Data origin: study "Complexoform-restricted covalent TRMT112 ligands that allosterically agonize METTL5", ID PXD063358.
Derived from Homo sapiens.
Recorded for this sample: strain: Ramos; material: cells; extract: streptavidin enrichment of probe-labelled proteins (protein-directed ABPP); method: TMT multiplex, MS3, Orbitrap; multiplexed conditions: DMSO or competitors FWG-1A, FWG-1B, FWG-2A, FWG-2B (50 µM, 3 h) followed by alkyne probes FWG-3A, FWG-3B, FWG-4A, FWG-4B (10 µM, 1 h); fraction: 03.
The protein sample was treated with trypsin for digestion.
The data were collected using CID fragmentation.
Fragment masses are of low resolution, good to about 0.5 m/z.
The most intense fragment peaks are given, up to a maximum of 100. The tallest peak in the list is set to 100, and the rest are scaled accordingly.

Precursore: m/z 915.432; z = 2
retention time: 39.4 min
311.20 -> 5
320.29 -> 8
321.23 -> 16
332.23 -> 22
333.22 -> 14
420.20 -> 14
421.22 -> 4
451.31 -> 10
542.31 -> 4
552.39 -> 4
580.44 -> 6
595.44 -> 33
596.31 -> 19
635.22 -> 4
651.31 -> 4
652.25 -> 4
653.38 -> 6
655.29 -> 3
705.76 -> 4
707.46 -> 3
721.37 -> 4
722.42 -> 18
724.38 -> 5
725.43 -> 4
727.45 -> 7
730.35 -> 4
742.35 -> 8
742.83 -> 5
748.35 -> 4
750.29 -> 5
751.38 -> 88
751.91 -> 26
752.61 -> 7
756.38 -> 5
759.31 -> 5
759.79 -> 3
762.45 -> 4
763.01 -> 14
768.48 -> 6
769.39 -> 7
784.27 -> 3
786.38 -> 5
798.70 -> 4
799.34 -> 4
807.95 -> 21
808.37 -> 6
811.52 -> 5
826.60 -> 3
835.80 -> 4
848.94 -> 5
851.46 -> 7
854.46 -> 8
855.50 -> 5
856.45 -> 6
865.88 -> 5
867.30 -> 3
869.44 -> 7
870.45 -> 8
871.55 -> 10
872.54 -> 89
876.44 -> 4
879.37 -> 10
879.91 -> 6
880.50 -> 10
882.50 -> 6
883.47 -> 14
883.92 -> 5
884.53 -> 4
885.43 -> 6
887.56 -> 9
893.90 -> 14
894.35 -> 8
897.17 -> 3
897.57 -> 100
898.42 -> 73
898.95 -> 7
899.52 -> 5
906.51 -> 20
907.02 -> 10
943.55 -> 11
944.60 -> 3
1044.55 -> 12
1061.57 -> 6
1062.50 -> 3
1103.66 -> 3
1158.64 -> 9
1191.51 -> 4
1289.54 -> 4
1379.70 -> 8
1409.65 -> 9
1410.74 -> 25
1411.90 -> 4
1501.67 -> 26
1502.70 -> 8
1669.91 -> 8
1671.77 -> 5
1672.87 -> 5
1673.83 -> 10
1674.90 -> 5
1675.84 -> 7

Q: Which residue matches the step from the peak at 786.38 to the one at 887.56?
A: gap=101.18; residue=threonine (T); residue mass=101.05

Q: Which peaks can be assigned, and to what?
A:
- 451.31: y1
- 580.44: y2
- 727.45: y3
- 856.45: y4
- 943.55: y5
- 1044.55: y6
- 1158.64: y7
- 1289.54: y8
- 1501.67: y10
- 751.38: y10^2
- 807.95: y11^2
- 786.38: b7
- 887.56: b8
- 1103.66: b10
- 1379.70: b12
- 742.35: y10-18^2
- 311.20: b3-18
- 655.29: b6-17
- 768.48: b7-18
- 769.39: b7-17
- 869.44: b8-18
- 870.45: b8-17
- 906.51: parent-18^2
- 944.60: y5 iso1
- 1502.70: y10 iso1

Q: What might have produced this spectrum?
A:
- NTLPDMNTSEM[Oxidation]EK[TMTpro] (very strong)

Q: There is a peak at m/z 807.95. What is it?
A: The peak at m/z 807.95 is assigned to y11^2, which represents the last 11 residues (LPDMNTSEMEK), charge 2+.

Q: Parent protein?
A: TBC1 domain family member 4 (TBC1D4, O60343), residues 1146 to 1158.